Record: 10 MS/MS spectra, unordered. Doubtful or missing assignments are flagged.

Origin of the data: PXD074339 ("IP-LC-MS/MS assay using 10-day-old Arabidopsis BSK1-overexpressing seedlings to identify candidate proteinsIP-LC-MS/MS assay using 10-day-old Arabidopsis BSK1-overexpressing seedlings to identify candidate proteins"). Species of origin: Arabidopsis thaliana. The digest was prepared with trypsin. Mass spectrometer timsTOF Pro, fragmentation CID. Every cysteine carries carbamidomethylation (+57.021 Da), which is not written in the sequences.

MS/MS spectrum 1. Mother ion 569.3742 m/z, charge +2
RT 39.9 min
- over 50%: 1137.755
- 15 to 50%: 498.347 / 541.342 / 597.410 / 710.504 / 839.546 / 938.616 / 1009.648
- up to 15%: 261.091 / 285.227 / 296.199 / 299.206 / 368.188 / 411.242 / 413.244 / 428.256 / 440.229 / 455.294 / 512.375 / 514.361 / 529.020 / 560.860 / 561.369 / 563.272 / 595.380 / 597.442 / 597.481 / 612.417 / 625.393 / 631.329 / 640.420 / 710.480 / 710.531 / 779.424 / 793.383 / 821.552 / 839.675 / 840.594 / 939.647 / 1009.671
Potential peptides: {"KAVELVILPR": 0.99}
Modified residues: none; Elemental formula: C53H96N14O13; Share of listed intensity explained: 70%; Measured neutral mass: 1136.734 Da
Interpreted peaks:
  1137.755 parent
  597.410 y5
  498.347 y4
  839.546 y7
  710.504 y6
  938.616 y8
  1009.648 y9
  541.342 b5
  428.256 b4
  560.860 parent-NH3++
  413.244 AVEL internal
  455.294 ELVI internal

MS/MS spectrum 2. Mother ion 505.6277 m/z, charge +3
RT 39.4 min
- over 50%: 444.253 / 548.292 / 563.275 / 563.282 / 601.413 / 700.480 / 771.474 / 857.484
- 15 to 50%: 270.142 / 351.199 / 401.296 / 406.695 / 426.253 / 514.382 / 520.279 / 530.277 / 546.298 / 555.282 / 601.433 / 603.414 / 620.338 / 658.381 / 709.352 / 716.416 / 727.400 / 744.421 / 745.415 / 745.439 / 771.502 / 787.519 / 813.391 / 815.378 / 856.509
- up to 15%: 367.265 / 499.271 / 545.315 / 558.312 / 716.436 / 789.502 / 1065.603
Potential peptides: {"EVRYPVLLTPAEK": 0.90}
Modified residues: none; Elemental formula: C70H115N17O20; Share of listed intensity explained: 25%; Measured neutral mass: 1513.861 Da
Interpreted peaks:
  548.292 b4
  444.253 y4
  771.474 y7
  716.416 a6
  530.277 b4-H2O
  744.421 b6

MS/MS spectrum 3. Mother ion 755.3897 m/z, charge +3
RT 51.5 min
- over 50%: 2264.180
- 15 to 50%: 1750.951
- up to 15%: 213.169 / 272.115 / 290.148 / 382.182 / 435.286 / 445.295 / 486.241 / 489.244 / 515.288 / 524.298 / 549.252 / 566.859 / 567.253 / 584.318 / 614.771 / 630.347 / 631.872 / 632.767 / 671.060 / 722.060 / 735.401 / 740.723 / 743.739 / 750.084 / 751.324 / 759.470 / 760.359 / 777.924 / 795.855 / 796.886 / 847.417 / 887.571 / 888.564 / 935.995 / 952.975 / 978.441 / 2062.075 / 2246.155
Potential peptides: {"TTSSHPTYEEMIKDAIVTLK": 0.90}
Modified residues: none; Elemental formula: C99H162N24O34S; Share of listed intensity explained: 61%; Measured neutral mass: 2263.147 Da
Interpreted peaks:
  2264.180 parent
  1750.951 y15
  2062.075 y18
  759.470 y7
  435.286 y8-H2O++
  632.767 b11++
  887.571 y8
  567.253 b10++
  935.995 y16-NH3++

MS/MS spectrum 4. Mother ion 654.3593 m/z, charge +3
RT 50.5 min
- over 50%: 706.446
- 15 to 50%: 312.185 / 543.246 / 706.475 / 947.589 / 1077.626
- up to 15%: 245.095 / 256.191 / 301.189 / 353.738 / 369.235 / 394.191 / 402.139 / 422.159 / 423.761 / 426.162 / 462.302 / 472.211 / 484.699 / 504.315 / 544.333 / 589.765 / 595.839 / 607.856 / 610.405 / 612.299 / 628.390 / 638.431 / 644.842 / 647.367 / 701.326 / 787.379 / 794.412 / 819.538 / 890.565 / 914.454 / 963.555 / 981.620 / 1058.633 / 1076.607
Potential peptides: {"SAALAADEGVEGAIPALLHR": 0.60}
Measured neutral mass: 1960.056 Da
Interpreted peaks:
  706.446 y6
  947.589 y9
  1076.607 y10
  607.856 y12-H2O++
  890.565 y8

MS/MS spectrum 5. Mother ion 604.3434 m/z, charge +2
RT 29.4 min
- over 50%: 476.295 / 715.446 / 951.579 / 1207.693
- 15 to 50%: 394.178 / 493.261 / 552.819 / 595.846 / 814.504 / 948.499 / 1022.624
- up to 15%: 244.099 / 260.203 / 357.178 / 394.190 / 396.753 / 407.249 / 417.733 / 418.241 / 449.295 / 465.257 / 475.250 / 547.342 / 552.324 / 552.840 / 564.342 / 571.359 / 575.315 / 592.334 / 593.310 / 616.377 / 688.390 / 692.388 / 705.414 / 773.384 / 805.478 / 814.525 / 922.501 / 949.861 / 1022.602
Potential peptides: {"NAAHVVLQDLK": 0.99}
Modified residues: none; Elemental formula: C53H90N16O16; Share of listed intensity explained: 70%; Measured neutral mass: 1206.672 Da
Interpreted peaks:
  1207.693 parent
  476.295 y8++
  715.446 y6
  951.579 y8
  814.504 y7
  493.261 b5
  948.499 b9
  595.846 parent-NH3++
  394.178 b4
  592.334 b6
  616.377 y5
  705.414 b7
  475.250 b5-H2O
  688.390 b7-NH3
  449.295 HVVL internal
  260.203 y2
  1022.602 y9

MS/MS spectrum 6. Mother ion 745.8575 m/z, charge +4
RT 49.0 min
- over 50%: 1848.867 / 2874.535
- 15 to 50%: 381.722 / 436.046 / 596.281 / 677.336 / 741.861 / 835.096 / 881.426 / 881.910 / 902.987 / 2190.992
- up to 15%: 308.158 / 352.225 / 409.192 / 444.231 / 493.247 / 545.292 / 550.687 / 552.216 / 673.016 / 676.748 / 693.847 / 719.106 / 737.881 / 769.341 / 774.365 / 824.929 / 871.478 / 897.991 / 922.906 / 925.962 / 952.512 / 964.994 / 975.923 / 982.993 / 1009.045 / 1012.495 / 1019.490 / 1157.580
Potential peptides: {"HLPQSNLNDISDVSDEYRTAMKDFGK": 0.60}
Measured neutral mass: 2979.401 Da
Interpreted peaks:
  1848.867 y16
  2190.992 y19
  881.426 y15++
  677.336 b6
  1019.490 b9
  545.292 b5-H2O
  774.365 y13++

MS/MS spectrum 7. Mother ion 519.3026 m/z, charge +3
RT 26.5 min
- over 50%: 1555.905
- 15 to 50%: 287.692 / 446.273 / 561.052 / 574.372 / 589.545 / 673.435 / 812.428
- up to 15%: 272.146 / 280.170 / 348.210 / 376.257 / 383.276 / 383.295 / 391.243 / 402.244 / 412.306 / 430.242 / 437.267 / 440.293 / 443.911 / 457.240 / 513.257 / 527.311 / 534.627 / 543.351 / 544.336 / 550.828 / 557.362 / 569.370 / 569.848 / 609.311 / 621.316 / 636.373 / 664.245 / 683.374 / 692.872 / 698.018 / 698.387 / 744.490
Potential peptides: {"RIIGQDEAVKAISR": 0.99}
Modified residues: none; Elemental formula: C66H118N22O21; Share of listed intensity explained: 28%; From protein: Chaperone protein ClpC1, chloroplastic (CLPC1, Q9FI56); Residues: 609-622; Measured neutral mass: 1554.886 Da
Interpreted peaks:
  287.692 y5++
  812.428 b7
  446.273 y4
  574.372 y5
  673.435 y6
  683.374 b6
  437.267 y8++
  440.293 b4
  412.306 a4
  383.276 b3

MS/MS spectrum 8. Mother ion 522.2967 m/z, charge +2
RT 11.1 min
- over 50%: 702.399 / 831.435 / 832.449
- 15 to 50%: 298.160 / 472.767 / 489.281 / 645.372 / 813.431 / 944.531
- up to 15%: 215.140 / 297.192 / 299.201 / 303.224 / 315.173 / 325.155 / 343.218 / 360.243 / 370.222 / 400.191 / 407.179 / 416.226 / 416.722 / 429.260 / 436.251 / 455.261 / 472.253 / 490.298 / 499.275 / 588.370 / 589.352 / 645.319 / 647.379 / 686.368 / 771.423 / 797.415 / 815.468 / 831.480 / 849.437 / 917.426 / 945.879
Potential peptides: {"VLEGGVEGKR": 0.99}
Modified residues: none; Elemental formula: C44H78N14O15; Share of listed intensity explained: 59%; Measured neutral mass: 1042.579 Da
Interpreted peaks:
  702.399 y7
  831.435 y8
  472.767 y9++
  944.531 y9
  645.372 y6
  489.281 y4
  813.431 y8-H2O
  416.226 y8++
  343.218 y3-NH3
  360.243 y3
  472.253 y4-NH3

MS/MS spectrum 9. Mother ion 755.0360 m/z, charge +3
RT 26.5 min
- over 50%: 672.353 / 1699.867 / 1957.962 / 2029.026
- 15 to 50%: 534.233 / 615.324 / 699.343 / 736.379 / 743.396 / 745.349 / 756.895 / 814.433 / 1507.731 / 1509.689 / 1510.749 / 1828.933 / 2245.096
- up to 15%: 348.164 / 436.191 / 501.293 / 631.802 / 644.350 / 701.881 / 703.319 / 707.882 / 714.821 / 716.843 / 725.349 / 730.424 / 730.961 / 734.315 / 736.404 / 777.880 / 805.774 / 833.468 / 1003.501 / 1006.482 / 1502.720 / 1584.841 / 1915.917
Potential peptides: {"SFAEEDIGRQGASTAAGNATPGR": 0.90}
Modified residues: none; Elemental formula: C92H147N31O36; Share of listed intensity explained: 47%; Measured neutral mass: 2262.086 Da
Interpreted peaks:
  672.353 y7
  1699.867 y18
  1957.962 y20
  1828.933 y19
  743.396 y8
  814.433 y9
  736.379 y16++
  615.324 y6
  1584.841 y17
  1006.482 y21-NH3++
  1502.720 b15-H2O
  725.349 b14++

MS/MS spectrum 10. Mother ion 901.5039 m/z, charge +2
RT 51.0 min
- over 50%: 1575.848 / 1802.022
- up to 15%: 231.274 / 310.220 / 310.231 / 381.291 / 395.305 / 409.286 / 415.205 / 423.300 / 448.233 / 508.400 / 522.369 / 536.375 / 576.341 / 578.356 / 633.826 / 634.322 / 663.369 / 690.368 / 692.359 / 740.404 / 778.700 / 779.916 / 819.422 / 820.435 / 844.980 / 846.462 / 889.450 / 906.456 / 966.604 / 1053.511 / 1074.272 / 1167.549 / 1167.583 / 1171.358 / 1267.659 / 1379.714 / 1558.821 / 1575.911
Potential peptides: {"ILPVIVNFSQDKSWR": 0.99}
Modified residues: none; Elemental formula: C84H132N22O22; Share of listed intensity explained: 46%; Measured neutral mass: 1800.993 Da
Interpreted peaks:
  1575.848 y13
  1558.821 y13-NH3
  906.456 y7
  1379.714 y11
  409.286 PVIV internal
  779.916 y13-NH3++
  536.375 b5
  576.341 y4
  1167.549 y9
  844.980 y14++
  1053.511 y8
  690.368 y11++
  448.233 y3
  819.422 y6
  423.300 b4
  395.305 a4
  633.826 y10++
  634.322 y10++ 13C